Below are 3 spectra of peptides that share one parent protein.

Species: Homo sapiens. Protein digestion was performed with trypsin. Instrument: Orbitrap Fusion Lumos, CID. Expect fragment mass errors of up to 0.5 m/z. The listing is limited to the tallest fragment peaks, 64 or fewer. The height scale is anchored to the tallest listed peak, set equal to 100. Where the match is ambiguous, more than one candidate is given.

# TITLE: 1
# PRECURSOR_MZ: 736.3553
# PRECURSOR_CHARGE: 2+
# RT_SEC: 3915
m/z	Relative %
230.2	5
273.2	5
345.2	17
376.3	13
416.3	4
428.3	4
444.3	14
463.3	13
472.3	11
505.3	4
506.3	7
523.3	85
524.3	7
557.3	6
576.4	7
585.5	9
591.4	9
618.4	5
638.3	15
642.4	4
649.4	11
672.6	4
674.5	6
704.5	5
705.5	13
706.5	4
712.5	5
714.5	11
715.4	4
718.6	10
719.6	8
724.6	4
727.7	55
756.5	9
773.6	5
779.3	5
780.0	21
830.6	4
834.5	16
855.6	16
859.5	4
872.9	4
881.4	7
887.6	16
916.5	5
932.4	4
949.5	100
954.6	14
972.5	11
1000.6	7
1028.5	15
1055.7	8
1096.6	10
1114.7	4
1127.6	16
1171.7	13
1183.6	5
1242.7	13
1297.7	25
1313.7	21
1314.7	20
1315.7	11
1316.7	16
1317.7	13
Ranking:
  (tmt)-DVFNEDFSNR (almost certain, 99%)
Peak assignments: 345.2 is b1, 376.3 is y3, 416.3 is a2, 444.3 is b2, 505.3 is y4-18, 506.3 is y4-17, 523.3 is y4, 524.3 is y4 isotope, 591.4 is b3, 638.3 is y5, 705.5 is b4, 706.5 is b4 isotope, 727.7 is prec-18(2+), 834.5 is b5, 881.4 is y7, 932.4 is b6-17, 949.5 is b6, 1028.5 is y8, 1096.6 is b7, 1127.6 is y9, 1183.6 is b8, 1297.7 is b9

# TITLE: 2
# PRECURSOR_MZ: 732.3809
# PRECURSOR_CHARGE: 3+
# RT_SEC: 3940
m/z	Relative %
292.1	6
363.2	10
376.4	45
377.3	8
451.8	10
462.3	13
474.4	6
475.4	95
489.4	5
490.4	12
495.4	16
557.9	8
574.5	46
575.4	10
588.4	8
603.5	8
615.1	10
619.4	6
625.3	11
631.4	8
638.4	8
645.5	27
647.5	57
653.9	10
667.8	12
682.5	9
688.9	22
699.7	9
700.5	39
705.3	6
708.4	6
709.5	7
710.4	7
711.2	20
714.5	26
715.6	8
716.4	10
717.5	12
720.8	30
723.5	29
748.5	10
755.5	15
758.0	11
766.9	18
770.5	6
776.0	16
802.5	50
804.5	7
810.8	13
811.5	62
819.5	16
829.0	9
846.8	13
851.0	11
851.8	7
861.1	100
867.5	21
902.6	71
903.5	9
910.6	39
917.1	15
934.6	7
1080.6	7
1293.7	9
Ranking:
  (tmt)-HQPYFPDM(ox)DSSAVVK(tmt) (almost certain, 99%)
Peak assignments: 376.4 is y1, 377.3 is y1 isotope, 451.8 is b5(2+), 475.4 is y2, 495.4 is b2, 557.9 is b7(2+), 574.5 is y3, 575.4 is y3 isotope, 631.4 is b8(2+), 638.4 is y10-18(2+), 645.5 is y4, 647.5 is y10(2+), 688.9 is b9(2+), 714.5 is y5-18, 720.8 is y11(2+), 723.5 is b10-18(2+), 755.5 is b4, 766.9 is b11-18(2+), 776.0 is b11(2+), 802.5 is y12(2+), 811.5 is b12(2+), 819.5 is y6, 851.0 is y13(2+), 861.1 is b13(2+), 902.6 is b5, 903.5 is b5 isotope, 910.6 is b14(2+), 934.6 is y7, 1293.7 is y10

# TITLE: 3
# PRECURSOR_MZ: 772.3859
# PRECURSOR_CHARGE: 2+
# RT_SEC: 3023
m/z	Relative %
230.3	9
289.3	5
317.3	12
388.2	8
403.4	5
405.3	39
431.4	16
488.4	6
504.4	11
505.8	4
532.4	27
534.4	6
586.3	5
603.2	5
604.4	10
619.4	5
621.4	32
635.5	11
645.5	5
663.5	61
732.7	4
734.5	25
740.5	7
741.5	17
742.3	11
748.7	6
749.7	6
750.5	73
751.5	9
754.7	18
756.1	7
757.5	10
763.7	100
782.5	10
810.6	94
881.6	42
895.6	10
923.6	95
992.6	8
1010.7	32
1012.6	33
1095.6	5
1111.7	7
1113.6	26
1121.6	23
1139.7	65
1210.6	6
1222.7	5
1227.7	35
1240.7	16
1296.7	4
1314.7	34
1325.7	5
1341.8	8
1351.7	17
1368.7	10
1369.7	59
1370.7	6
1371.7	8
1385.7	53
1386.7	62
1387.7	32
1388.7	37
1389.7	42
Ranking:
  (tmt)-SNTMFISETER (almost certain, 99%)
Peak assignments: 289.3 is a1, 317.3 is b1, 388.2 is y3-17, 403.4 is a2, 405.3 is y3, 431.4 is b2, 504.4 is a3, 532.4 is b3, 534.4 is y4, 603.2 is y5-18, 604.4 is y5-17, 621.4 is y5, 635.5 is a4, 645.5 is b4-18, 663.5 is b4, 734.5 is y6, 763.7 is prec-18(2+), 782.5 is a5, 810.6 is b5, 881.6 is y7, 895.6 is a6, 923.6 is b6, 992.6 is b7-18, 1010.7 is b7, 1012.6 is y8, 1095.6 is y9-18, 1111.7 is a8, 1113.6 is y9, 1121.6 is b8-18, 1139.7 is b8, 1210.6 is y10-17, 1222.7 is b9-18, 1227.7 is y10, 1240.7 is b9, 1341.8 is a10, 1351.7 is b10-18, 1369.7 is b10, 1370.7 is b10 isotope

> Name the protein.
Sentrin-specific protease 5 (SENP5, Q96HI0).

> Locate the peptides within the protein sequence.
HQPYFPDMDSSAVVK (303-317), SNTMFISETER (382-392), DVFNEDFSNR (531-540).

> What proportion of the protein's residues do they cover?
They cover 36 of 755 residues (5%).